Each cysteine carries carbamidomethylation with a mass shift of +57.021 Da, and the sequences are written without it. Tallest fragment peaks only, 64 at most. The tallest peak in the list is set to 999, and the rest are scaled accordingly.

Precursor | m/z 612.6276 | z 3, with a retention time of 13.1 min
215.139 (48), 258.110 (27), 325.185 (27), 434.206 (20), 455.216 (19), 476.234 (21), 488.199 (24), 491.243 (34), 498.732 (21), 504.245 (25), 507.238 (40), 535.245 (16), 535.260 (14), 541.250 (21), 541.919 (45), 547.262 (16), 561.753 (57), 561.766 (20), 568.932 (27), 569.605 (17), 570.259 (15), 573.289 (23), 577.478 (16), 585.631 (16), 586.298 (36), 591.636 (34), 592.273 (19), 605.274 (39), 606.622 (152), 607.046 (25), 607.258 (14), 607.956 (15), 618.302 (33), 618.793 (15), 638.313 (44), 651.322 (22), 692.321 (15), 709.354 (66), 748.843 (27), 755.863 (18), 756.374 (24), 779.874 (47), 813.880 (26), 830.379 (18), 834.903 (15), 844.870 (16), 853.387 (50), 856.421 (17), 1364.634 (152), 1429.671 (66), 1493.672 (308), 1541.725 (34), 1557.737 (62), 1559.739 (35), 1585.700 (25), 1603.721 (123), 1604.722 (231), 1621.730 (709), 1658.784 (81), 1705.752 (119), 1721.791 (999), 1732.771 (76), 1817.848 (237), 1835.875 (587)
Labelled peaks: 215.14 -> b2, 258.11 -> internal QE, 325.19 -> b3-H2O, 455.22 -> b4-NH3, 476.23 -> y4, 488.20 -> internal TQEE, 504.25 -> y8²⁺, 541.25 -> y13³⁺, 561.75 -> y9²⁺, 586.30 -> y10-CH4SO²⁺, 605.27 -> y5, 606.62 -> precursor-H2O³⁺, 618.30 -> y10²⁺, 853.39 -> y14-NH3²⁺, 1364.63 -> y11, 1429.67 -> y12-CH4SO, 1493.67 -> y12, 1557.74 -> y13-CH4SO, 1603.72 -> y13-H2O, 1604.72 -> y13-NH3, 1621.73 -> y13, 1658.78 -> y14-CH4SO, 1705.75 -> y14-NH3, 1835.88 -> precursor
Best candidate: LTQEEIDRM(ox)VEEAEK, very strong, 99%
Elemental formula: C75H126N20O31S | Theoretical neutral mass: 1834.8619 Da | Intensity explained: 58% | Source protein: Endoplasmic reticulum chaperone BiP (KAR2, P16474) | Residues the ladder does not order: L1-T2, R8-V10, E12-K15

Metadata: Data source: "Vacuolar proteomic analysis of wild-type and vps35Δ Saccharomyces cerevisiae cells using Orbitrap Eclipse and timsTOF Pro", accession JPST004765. The sample analysed here came from Saccharomyces cerevisiae. Recorded for this sample: strain: BY4741; material: isolated vacuoles; genotype: wild type; time: stationary phase. Cleavage enzyme: trypsin.